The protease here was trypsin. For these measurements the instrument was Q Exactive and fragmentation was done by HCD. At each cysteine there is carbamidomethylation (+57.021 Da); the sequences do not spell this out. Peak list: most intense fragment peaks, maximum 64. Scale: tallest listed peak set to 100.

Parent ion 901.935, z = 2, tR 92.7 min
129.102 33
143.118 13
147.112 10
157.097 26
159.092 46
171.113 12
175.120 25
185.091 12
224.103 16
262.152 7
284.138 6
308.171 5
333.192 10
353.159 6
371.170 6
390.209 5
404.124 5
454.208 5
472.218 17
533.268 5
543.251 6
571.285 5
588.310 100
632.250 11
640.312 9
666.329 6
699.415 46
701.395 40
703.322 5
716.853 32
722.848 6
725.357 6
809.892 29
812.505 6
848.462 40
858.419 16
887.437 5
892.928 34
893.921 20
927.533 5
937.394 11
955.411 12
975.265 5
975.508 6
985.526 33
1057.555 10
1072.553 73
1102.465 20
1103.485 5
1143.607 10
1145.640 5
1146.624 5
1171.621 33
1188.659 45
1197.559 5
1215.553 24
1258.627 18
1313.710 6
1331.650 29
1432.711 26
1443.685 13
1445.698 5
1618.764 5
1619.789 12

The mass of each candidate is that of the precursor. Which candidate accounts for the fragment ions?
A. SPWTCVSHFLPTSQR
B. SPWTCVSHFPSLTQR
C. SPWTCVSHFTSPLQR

A.

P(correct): 0.99
Fragment ions:
a2: 157.097
W immonium: 159.092
y1: 175.120
b2: 185.091
internal PW: 284.138
b3-H2O: 353.159
b3: 371.170
y3: 390.209
b4-H2O: 454.208
b4: 472.218
y5-NH3: 571.285
y5: 588.310
b5: 632.250
y11++: 666.329
y6: 701.395
y12++: 716.853
y13++: 809.892
y7: 848.462
y14++: 858.419
precursor-H2O++: 892.928
b8-H2O: 937.394
b8: 955.411
y8: 985.526
y9: 1072.553
b9: 1102.465
y10: 1171.621
b10-H2O: 1197.559
b10: 1215.553
y11: 1331.650
y12: 1432.711
y13: 1618.764